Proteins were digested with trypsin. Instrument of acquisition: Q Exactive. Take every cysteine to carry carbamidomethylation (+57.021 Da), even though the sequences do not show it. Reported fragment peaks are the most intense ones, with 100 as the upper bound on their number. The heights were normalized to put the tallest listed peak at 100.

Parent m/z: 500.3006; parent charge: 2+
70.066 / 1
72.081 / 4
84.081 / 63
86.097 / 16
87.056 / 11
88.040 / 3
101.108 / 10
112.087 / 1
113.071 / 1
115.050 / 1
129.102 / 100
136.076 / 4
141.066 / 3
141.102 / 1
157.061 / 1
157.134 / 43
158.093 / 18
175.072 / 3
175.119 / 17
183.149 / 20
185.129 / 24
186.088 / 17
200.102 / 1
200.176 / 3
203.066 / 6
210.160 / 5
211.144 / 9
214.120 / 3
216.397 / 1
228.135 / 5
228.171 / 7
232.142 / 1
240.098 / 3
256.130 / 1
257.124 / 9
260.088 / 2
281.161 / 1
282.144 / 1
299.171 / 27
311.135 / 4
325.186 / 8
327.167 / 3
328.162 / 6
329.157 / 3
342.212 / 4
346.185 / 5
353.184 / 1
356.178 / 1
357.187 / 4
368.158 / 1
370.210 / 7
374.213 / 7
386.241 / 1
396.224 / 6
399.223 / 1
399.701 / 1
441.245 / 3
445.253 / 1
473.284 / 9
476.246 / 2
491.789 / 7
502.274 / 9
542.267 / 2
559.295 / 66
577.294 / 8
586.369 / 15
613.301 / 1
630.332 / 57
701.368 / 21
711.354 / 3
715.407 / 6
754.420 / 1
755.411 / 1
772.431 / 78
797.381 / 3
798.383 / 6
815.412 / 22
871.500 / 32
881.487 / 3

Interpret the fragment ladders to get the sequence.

The precursor appears at m/z 500.3006 with charge 2+; its neutral mass is 998.587 Da.

y series from the C-terminal end, starting value H2O + H+ (19.018):
y1 175.119: +156.101 = R
y3 374.213: +199.094 = possibly A + Q
y4 473.284: +99.071 = V
y5 586.369: +113.085 = L/I
y6 715.407: +129.038 = E
y7 772.431: +57.024 = G
y8 871.500: +99.069 = V
MH+ minus the last y ion: 128.09 = K

These singly charged ions give only part of the sequence: KVGELV[gap 199.094]R. Mass does not tell L from I, so L stands for either.

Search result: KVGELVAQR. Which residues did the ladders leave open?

AQ weighs 199.096, for the gap of 199.094.
Calculated mass 998.587 Da; observed 998.587 Da.

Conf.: very high, 99%
Fragment matches:
- y(1), 175.119
- y(3), 374.213
- y(4), 473.284
- y(5), 586.369
- y(6), 715.407
- y(7), 772.431
- y(8), 871.500
- b(2), 228.171
- y(1)-NH3, 158.093
- y(3)-NH3, 357.187
- y(7)-H2O, 754.420
- y(7)-NH3, 755.411
- b(2)-H2O, 210.160
- b(2)-NH3, 211.144
- b(4)-H2O, 396.224
- a(1), 101.108
- a(2), 200.176
- precursor-NH3^2+, 491.789
- int. VGEL, 399.223
- Imm-V, 72.081
- Imm-K-NH3, 84.081
- Imm-L/I, 86.097
- Imm-R-NH3, 112.087
Probable second peptide in the scan: ALNAAGGVNGR, charge 2, m/z 500.27; its peaks: b(2) 185.129, y(2) 232.142, b(3) 299.171, y(3) 346.185, b(4) 370.210, b(5) 441.245, y(4) 445.253, y(5) 502.274, y(6) 559.295, y(7) 630.332, y(8) 701.368, y(9) 815.412